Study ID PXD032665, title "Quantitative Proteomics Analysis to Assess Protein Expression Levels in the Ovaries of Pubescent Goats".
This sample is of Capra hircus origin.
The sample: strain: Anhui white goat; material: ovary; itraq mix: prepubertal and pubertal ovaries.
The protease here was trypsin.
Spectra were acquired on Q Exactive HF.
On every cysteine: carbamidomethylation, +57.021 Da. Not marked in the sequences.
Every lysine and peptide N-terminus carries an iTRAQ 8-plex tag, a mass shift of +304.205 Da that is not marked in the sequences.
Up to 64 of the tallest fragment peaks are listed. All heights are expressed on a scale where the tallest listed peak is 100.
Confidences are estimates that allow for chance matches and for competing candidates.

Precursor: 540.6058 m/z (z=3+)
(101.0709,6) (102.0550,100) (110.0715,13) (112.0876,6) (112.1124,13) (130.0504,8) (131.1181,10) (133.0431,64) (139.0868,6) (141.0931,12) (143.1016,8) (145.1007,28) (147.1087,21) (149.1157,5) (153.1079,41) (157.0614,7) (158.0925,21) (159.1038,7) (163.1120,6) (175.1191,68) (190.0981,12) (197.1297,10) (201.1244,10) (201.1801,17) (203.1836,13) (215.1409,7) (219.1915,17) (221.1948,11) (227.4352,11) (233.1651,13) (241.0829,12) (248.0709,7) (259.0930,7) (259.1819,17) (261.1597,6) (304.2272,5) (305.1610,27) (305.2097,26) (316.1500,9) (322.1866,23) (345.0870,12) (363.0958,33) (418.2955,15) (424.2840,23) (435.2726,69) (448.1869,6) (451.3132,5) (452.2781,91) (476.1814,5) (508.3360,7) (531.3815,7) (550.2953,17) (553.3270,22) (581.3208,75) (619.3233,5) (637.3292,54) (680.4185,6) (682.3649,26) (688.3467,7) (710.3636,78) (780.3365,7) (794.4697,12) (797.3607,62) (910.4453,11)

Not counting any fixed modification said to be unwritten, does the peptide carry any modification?
Modifications to report: none.

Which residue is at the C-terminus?
The residue is arginine (R).

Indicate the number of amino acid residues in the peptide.
10 residues in total.

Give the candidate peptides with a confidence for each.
{"FEELCSDLFR": "confident, 99%"}

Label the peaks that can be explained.
Imm-E (102.0550), b(1) (452.2781), b(3) (710.3636), b(2) (581.3208), y(3) (435.2726), y(1) (175.1191), Imm-C(cam) (133.0431), y(6) (797.3607), y(5) (637.3292), internal-CSD (363.0958), y(2)-NH3 (305.1610), a(3) (682.3649), intact tag (305.2097), a(1) (424.2840), y(2) (322.1866), a(2) (553.3270), y(1)-NH3 (158.0925), y(4) (550.2953), internal-LF-CO (233.1651), internal-EE-H2O (241.0829), internal-CSD-H2O (345.0870), y(7) (910.4453), internal-SDL (316.1500), y(6)-NH3 (780.3365), internal-CS (248.0709), internal-EE (259.0930), internal-LF (261.1597), Imm-R-NH3 (112.0876), y(5)-H2O (619.3233), internal-LCSD (476.1814)